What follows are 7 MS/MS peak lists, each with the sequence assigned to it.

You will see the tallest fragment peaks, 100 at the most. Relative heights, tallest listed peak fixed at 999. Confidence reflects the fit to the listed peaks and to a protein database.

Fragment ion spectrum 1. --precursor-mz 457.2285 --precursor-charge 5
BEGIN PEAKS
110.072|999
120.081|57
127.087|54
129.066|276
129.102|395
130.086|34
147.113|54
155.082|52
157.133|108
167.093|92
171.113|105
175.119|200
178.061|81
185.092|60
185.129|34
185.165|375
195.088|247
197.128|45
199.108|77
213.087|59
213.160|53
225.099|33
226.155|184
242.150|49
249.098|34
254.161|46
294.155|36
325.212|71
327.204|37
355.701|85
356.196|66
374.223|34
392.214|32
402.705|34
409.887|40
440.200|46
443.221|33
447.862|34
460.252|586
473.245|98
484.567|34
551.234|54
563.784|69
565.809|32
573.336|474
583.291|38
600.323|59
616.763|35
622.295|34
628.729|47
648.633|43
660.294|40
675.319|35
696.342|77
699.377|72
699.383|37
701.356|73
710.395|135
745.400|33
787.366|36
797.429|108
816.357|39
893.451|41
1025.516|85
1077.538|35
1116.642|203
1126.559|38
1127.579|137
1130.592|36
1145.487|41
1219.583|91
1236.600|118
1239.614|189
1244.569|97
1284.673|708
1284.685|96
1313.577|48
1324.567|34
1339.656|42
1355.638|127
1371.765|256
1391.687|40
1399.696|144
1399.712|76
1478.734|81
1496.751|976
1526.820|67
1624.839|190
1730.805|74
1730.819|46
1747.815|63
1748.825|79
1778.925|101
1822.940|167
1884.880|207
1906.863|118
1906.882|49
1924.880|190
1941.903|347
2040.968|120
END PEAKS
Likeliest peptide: GALVGHNNQHQTNNSHLSPTR [99%]
Theoretical neutral mass: 2281.1060 Da
Error: +0.0 ppm
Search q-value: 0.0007
Observed mass: 2281.106 Da
Peak assignments: y1 175.119; y4 460.252; y5 573.336; y6 710.395; y6^2 355.701; y7 797.429; y9 1025.516; y10 1126.559; y10^2 563.784; y12 1391.687; y12^2 696.342; y15 1747.815; y16 1884.880; y17 1941.903; y18 2040.968; y19^2 1077.538; b2 129.066; b3 242.150; y3-NH3 356.196; y4-NH3 443.221; y8-H2O 893.451; y11-H2O 1236.600; y15-NH3 1730.805; y17-NH3 1924.880; int VGH 294.155; immonium H 110.072; y15 isotope 1748.825

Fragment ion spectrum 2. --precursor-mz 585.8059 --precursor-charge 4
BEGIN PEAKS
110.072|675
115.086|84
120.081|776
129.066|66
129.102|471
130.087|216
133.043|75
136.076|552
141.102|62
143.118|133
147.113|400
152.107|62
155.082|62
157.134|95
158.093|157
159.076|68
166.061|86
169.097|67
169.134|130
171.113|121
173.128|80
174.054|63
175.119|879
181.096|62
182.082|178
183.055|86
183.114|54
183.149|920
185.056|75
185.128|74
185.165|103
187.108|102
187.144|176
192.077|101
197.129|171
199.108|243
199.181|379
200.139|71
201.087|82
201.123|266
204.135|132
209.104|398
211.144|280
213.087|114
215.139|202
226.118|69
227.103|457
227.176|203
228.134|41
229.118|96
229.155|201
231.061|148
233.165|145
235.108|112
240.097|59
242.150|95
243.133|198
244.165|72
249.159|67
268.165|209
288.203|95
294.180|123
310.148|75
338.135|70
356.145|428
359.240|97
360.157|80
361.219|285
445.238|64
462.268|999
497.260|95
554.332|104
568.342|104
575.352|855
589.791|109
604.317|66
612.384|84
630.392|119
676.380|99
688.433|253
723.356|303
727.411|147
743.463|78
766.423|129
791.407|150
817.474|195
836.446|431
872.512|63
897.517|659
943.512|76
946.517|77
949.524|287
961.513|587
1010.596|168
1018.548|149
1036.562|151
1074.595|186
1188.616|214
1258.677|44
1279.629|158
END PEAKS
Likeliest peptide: AHTYLHLLSC(cam)TPEEIITSVR [99%]
Theoretical neutral mass: 2339.1944 Da
Error: +0.1 ppm
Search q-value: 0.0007
Observed mass: 2339.194 Da
Peak assignments: y1 175.119; y3 361.219; y4 462.268; y5 575.352; y6 688.433; y7 817.474; y8 946.517; b2 209.104; b3 310.148; b6 723.356; b7 836.446; b8 949.524; b9 1036.562; y1-NH3 158.093; y4-NH3 445.238; b9-H2O 1018.548; b10-H2O^2 589.791; b11-H2O 1279.629; int PEE-H2O 338.135; int PEE 356.145; immonium H 110.072; immonium C(cam) 133.043; immonium Y 136.076

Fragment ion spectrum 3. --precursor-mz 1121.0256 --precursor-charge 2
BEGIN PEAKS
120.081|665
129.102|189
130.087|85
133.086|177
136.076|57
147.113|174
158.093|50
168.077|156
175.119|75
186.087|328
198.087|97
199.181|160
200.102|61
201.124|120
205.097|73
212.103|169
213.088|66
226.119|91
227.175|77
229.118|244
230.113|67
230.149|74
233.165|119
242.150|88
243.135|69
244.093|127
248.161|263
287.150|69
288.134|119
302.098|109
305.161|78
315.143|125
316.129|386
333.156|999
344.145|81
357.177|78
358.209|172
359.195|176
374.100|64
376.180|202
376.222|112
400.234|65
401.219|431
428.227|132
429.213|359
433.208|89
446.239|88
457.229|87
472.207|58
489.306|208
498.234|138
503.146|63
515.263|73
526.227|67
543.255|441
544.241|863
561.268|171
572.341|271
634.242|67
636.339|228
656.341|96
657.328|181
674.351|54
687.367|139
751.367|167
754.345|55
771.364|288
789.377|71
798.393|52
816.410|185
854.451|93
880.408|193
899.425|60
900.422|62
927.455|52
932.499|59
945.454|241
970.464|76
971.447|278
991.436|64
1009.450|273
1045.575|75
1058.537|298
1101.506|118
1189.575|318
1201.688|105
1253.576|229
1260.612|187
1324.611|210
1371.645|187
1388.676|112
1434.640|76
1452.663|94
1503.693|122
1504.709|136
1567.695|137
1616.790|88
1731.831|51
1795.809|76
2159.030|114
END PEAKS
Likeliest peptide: QGFLDLDQAMLEEDM(ox)LQTK [99%]
Theoretical neutral mass: 2240.0341 Da
Error: +1.1 ppm
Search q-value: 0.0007
Observed mass: 2240.037 Da
Peak assignments: y1 147.113; y2 248.161; y3 376.222; y4 489.306; y5 636.339; y6 751.367; y7 880.408; y8 1009.450; y10 1253.576; y11 1324.611; y12 1452.663; y13 1567.695; y15 1795.809; b2 186.087; b3 333.156; b4 446.239; b5 561.268; b6 674.351; b7 789.377; y1-H2O 129.102; y1-NH3 130.087; y2-H2O 230.149; y3-H2O 358.209; y3-NH3 359.195; y5-CH4SO 572.341; y6-CH4SO 687.367; y7-CH4SO 816.410; y8-CH4SO 945.454; y8-H2O 991.436; y9-CH4SO 1058.537; y10-CH4SO 1189.575; y11-CH4SO 1260.612; y12-CH4SO 1388.676; y13-CH4SO 1503.693; y14-CH4SO 1616.790; b2-H2O 168.077; b3-H2O 315.143; b3-NH3 316.129; b4-H2O 428.227; b4-NH3 429.213; b5-H2O 543.255; b5-NH3 544.241; b6-H2O 656.341; b6-NH3 657.328; b7-H2O 771.364; b8-H2O 899.425; b9-H2O 970.464; b9-NH3 971.447; b10-H2O 1101.506; a2 158.093; a3 305.161; int QA 200.102; int LD-CO 201.124; int GF 205.097; int QT-H2O 212.103; int LD 229.118; int QT 230.113; int LQ 242.150; int LE 243.135; int DQ 244.093; int DLD 344.145; int LDQ 357.177; int GFLD 433.208; int LDLD 457.229; int DLDQ 472.207; immonium F 120.081; b8-H2O isotope 900.422; y13-CH4SO isotope 1504.709

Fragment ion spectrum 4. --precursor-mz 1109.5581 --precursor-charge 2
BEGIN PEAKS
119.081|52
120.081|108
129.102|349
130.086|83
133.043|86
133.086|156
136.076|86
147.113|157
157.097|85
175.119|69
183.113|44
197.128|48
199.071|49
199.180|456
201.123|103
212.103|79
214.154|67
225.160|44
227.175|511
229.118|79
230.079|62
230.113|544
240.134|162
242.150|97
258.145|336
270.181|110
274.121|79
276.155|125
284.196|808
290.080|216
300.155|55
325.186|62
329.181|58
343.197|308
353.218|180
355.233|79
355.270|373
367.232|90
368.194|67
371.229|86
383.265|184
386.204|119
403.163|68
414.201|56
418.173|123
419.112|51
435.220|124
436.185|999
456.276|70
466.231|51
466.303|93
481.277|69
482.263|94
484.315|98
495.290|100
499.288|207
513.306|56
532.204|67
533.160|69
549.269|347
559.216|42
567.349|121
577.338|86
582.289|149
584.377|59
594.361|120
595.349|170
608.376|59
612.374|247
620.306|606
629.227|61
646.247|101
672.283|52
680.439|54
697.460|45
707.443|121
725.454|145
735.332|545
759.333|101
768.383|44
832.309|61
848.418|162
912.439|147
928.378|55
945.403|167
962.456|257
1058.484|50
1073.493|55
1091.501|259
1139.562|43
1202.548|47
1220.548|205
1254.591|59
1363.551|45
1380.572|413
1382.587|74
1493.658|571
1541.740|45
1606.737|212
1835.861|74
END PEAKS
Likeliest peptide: LLGVTQILC(cam)EENIDAIC(cam)EK [99%]
Theoretical neutral mass: 2217.1021 Da
Error: -0.2 ppm
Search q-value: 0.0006
Observed mass: 2217.102 Da
Peak assignments: y1 147.113; y2 276.155; y3 436.185; y4 549.269; y5 620.306; y6 735.332; y7 848.418; y8 962.456; y9 1091.501; y10 1220.548; y11 1380.572; y12 1493.658; y13 1606.737; y15 1835.861; b2 227.175; b3 284.196; b4 383.265; b5 484.315; b6 612.374; b7 725.454; y1-H2O 129.102; y1-NH3 130.086; y2-H2O 258.145; y3-H2O 418.173; y9-H2O 1073.493; y11-NH3 1363.551; b5-H2O 466.303; b6-H2O 594.361; b6-NH3 595.349; b7-H2O 707.443; a2 199.180; a4 355.270; a6 584.377; a7 697.460; int GV 157.097; int VT-H2O 183.113; int VT 201.123; int TQ-H2O 212.103; int QI-CO 214.154; int ID 229.118; int TQ 230.113; int QI 242.150; int LGV 270.181; int LC(cam) 274.121; int C(cam)E 290.080; int IDA 300.155; int TQI-H2O 325.186; int VTQ 329.181; int TQI 343.197; int QIL 355.233; int LGVT 371.229; int GVTQ 386.204; int LC(cam)E 403.163; int NIDA 414.201; int LC(cam)EE 532.204; immonium C(cam) 133.043

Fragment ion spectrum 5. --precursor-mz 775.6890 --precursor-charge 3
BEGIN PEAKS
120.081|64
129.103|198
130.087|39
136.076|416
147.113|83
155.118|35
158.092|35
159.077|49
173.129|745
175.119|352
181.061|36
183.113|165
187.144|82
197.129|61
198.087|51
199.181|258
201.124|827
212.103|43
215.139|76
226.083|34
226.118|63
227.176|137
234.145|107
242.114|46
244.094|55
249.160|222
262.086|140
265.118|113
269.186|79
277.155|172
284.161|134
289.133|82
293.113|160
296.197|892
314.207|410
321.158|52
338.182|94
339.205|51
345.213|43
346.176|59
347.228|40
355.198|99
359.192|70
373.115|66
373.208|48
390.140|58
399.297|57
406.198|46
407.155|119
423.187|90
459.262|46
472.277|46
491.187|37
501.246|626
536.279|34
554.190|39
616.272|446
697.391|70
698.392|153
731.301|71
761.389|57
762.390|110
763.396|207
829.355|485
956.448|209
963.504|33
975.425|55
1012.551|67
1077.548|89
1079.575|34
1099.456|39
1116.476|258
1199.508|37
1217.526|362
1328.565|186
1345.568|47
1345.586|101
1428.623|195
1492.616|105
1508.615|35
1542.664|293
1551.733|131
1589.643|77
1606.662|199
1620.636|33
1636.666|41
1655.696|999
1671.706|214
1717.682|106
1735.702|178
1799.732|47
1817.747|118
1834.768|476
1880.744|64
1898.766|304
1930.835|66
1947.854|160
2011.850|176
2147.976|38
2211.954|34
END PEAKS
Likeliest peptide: ISILYENM(ox)QTC(cam)KPDDYYR [99%]
Theoretical neutral mass: 2324.0453 Da
Error: -0.1 ppm
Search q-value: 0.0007
Observed mass: 2324.045 Da
Peak assignments: y1 175.119; y2 338.182; y3 501.246; y4 616.272; y5 731.301; y7 956.448; y8 1116.476; y9 1217.526; y10 1345.586; y11 1492.616; y12 1606.662; y13 1735.702; y14 1898.766; y15 2011.850; y17 2211.954; b2 201.124; b3 314.207; y1-NH3 158.092; y2-NH3 321.158; y8-NH3 1099.456; y9-H2O 1199.508; y10-NH3 1328.565; y11-CH4SO 1428.623; y12-CH4SO 1542.664; y12-NH3 1589.643; y13-CH4SO 1671.706; y13-H2O 1717.682; y14-CH4SO 1834.768; y14-H2O 1880.744; y15-CH4SO 1947.854; y17-CH4SO 2147.976; b2-H2O 183.113; b3-H2O 296.197; a2 173.129; int IL-CO 199.181; int EN-H2O 226.083; int IL 227.176; int EN 244.094; int LY-CO 249.160; int NM(ox) 262.086; int YE-CO 265.118; int LY 277.155; int C(cam)K 289.133; int YE 293.113; int LYE 406.198; int YEN 407.155; int YENM(ox) 554.190; immonium Y 136.076

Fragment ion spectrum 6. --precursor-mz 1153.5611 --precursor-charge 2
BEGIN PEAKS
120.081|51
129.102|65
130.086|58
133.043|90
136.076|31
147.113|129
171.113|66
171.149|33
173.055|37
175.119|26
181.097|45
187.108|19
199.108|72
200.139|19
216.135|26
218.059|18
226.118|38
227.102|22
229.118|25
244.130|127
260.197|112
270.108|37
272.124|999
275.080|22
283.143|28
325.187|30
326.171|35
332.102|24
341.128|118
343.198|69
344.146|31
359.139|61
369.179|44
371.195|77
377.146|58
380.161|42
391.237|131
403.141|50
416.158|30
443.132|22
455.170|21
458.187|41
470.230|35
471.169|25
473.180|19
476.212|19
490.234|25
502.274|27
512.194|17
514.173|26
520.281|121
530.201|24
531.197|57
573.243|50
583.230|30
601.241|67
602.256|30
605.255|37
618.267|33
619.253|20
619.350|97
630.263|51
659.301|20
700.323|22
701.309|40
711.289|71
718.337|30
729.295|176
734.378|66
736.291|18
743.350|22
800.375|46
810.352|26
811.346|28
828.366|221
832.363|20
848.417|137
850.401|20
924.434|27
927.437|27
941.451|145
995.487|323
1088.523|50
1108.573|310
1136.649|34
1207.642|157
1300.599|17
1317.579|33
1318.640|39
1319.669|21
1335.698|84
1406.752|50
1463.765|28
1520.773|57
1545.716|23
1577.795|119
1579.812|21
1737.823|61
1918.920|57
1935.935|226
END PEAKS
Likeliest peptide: GDVVPTC(cam)GGGAQVIFNDVEMLK [99%]
Theoretical neutral mass: 2305.1083 Da
Error: -0.3 ppm
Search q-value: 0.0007
Observed mass: 2305.108 Da
Peak assignments: y1 147.113; y2 260.197; y3 391.237; y4 520.281; y5 619.350; y6 734.378; y7 848.417; y8 995.487; y9 1108.573; y10 1207.642; y11 1335.698; y12 1406.752; y13 1463.765; y14 1520.773; y15 1577.795; y16 1737.823; y18 1935.935; b2 173.055; b3 272.124; b4 371.195; y1-H2O 129.102; y1-NH3 130.086; y4-H2O 502.274; y18-NH3 1918.920; a3 244.130; a4 343.198; int PT-CO 171.113; int PT-H2O 181.097; int PT 199.108; int C(cam)G 218.059; int VE 229.118; int C(cam)GG 275.080; int C(cam)GGG 332.102; int PTC(cam)-H2O 341.128; int DVE 344.146; int PTC(cam) 359.139; int FND 377.146; int PTC(cam)G 416.158; int NDVE 458.187; int PTC(cam)GG 473.180; int FNDV 476.212; int PTC(cam)GGG 530.201; immonium F 120.081; immonium C(cam) 133.043

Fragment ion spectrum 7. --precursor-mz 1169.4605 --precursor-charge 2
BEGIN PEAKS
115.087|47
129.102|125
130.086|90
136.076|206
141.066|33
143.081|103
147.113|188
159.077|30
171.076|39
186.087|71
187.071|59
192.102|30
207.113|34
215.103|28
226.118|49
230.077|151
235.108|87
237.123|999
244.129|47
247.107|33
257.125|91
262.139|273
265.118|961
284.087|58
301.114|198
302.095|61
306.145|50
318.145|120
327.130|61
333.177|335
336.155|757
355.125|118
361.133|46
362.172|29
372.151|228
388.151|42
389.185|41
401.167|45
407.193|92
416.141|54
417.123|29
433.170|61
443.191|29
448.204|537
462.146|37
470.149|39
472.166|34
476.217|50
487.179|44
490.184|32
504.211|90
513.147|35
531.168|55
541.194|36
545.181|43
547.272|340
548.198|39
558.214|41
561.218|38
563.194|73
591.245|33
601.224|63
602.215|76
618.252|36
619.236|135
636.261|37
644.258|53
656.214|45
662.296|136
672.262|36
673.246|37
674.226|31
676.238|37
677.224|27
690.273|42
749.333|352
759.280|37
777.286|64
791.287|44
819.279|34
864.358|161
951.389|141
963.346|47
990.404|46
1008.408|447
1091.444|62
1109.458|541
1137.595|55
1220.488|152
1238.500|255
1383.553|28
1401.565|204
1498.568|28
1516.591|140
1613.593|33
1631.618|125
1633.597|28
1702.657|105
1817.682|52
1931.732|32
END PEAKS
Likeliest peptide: TYAANDADDYETGSDSDVDADK [99%]
Theoretical neutral mass: 2336.9041 Da
Error: +1.0 ppm
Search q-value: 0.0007
Observed mass: 2336.906 Da
Peak assignments: y1 147.113; y2 262.139; y3 333.177; y4 448.204; y5 547.272; y6 662.296; y7 749.333; y8 864.358; y9 951.389; y10 1008.408; y11 1109.458; y12 1238.500; y13 1401.565; y14 1516.591; y15 1631.618; y16 1702.657; y17 1817.682; y18 1931.732; b2 265.118; b3 336.155; b4 407.193; b6 636.261; y1-H2O 129.102; y1-NH3 130.086; y2-H2O 244.129; y10-H2O 990.404; y11-H2O 1091.444; y12-H2O 1220.488; y13-H2O 1383.553; y14-H2O 1498.568; b2-H2O 247.107; b3-H2O 318.145; b4-H2O 389.185; b5-NH3 504.211; b6-H2O 618.252; b6-NH3 619.236; b7-NH3 690.273; a2 237.123; int AA-CO 115.087; int TG-H2O 141.066; int AA 143.081; int TG 159.077; int AN 186.087; int DA 187.071; int YA-CO 207.113; int DV 215.103; int ND 230.077; int YA 235.108; int AAN 257.125; int AND 301.114; int YAA 306.145; int TGSD 361.133; int AAND 372.151; int DVDA 401.167; int NDAD 416.141; int DADD 417.123; immonium Y 136.076

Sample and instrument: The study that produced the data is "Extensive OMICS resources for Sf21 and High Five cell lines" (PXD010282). Species listed for the study: Spodoptera frugiperda and Trichoplusia ni. Proteogenomic resource study building genome assemblies and gene predictions for the insect cell lines Sf21 (Spodoptera frugiperda) and High Five (Trichoplusia ni). Deep proteomes of each cell line were acquired to validate predicted genes; there is no experimental treatment. The peptides come from proteins digested with trypsin. These are deconvoluted peaks, so an ion of higher charge, the precursor included, can appear at its 1+ m/z.